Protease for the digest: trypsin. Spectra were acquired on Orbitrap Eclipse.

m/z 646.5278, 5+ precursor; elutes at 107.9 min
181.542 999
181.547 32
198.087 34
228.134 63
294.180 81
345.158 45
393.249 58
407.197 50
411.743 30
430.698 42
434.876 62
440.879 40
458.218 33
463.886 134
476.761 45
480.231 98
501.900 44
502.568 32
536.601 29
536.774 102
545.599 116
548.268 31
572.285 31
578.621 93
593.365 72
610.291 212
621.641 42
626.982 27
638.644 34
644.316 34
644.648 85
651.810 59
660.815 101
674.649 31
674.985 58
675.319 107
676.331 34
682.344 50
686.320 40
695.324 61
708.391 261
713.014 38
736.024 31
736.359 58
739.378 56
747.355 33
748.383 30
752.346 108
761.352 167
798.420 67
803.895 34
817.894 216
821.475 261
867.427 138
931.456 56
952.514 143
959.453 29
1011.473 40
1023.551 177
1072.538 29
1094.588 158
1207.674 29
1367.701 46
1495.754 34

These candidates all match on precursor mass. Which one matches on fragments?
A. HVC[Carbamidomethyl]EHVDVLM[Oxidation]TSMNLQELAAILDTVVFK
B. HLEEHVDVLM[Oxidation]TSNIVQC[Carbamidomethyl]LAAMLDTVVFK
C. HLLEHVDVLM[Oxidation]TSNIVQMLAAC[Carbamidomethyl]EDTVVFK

Choice B, HLEEHVDVLM[Oxidation]TSNIVQC[Carbamidomethyl]LAAMLDTVVFK.

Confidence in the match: firm
Peak labels:
294.180 y2
393.249 y3
593.365 y5
708.391 y6
821.475 y7
952.514 y8
476.761 y8++
1023.551 y9
1094.588 y10
1207.674 y11
1367.701 y12
1495.754 y13
748.383 y13++
430.698 b7++
959.453 b8
480.231 b8++
1072.538 b9
536.774 b9++
610.291 b10++
407.197 b10+++
660.815 b11++
440.879 b11+++
761.352 b13++
817.894 b14++
545.599 b14+++
867.427 b15++
578.621 b15+++
931.456 b16++
1011.473 b17++
674.649 b17+++
736.024 b19+++
739.378 y13-H2O++
651.810 b11-H2O++
695.324 b12-H2O++
752.346 b13-H2O++
228.134 internal-NI
345.158 internal-C[Carbamidomethyl]LA
674.985 b17+++ isotope
675.319 b17+++ 2nd isotope
736.359 b19+++ isotope